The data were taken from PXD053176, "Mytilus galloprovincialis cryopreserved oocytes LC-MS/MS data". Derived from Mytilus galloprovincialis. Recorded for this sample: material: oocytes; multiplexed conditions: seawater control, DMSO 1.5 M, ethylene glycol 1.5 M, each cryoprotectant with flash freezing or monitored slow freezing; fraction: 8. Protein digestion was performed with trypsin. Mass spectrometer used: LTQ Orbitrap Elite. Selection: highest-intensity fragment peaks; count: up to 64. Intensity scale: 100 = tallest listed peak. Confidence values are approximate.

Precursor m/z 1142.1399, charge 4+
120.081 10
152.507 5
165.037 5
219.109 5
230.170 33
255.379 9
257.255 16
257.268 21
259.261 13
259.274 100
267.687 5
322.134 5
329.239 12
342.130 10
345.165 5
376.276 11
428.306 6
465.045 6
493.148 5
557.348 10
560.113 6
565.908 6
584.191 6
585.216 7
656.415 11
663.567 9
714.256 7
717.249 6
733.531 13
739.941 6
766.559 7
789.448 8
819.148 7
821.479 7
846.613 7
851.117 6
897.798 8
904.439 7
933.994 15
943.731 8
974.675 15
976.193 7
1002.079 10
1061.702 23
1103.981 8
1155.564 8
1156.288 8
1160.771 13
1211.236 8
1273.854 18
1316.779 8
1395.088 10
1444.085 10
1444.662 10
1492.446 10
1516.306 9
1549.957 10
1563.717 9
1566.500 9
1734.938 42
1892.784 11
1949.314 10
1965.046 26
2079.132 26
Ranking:
1. (tmt)-VVEVYK(tmt)ENWEMVILPEDENELFQLVSGALK(tmt)K(tmt)	0.90
Chemical formula: C199[13C]16H342N42[15N]4O59S; Calculated mass: 4564.5314 Da; Share of listed intensity explained: 36%; Cleavages seen: 13 of 30; Protein: Uncharacterized protein (MGAL_10B083541, A0A8B6H0J3); Stretches of unproven order: Y5-E10, M11-V12, I13-Q23, G27-A28
Peak identities:
* 376.276 = y1+
* 733.531 = y2+
* 846.613 = y3+
* 974.675 = y5+
* 1061.702 = y6+
* 1160.771 = y7+
* 1273.854 = y8+
* 329.239 = b1+
* 428.306 = b2+
* 557.348 = b3+
* 656.415 = b4+
* 1734.938 = b10+
* 1965.046 = b12+
* 342.130 = int(PED)
* 585.216 = int(PEDEN)
* 714.256 = int(PEDENE)
* 120.081 = F immonium
* 230.170 = whole tag